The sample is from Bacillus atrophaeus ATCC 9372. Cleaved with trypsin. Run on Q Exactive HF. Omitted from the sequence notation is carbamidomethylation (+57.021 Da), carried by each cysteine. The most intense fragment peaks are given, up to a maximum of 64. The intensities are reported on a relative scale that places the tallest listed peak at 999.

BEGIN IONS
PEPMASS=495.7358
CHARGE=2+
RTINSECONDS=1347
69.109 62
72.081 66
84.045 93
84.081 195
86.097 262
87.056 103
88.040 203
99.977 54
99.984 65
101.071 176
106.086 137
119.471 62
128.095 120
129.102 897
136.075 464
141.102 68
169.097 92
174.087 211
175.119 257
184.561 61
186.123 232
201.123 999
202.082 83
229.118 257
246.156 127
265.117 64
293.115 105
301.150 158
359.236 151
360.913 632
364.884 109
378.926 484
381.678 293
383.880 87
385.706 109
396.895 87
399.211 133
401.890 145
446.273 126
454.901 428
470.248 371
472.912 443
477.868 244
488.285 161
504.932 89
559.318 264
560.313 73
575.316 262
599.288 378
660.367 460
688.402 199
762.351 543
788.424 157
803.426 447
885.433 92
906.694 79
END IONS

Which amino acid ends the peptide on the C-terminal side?
That is serine (S).

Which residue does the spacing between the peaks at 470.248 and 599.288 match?
Gap of 129.040 observed, consistent with residue mass 129.043 for glutamate (E).

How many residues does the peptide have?
Number of residues: 8.

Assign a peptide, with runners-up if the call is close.
DIYEAHRS
Confidence: high
Could also be: none found

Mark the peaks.
* 201.123 = a2
* 762.351 = y6
* 136.075 = immonium Y
* 599.288 = y5
* 470.248 = y4
* 381.678 = y6++
* 86.097 = immonium L/I
* 229.118 = b2
* 88.040 = a1
* 399.211 = y3
* 84.045 = immonium E-H2O
* 885.433 = b7
Another precursor seems to contribute: NSQTAEIAR/2 at m/z 495.25, with y1 175.119, b2 202.082, y2 246.156, y3 359.236, y4 488.285, y5 559.318, y6 660.367, y7 788.424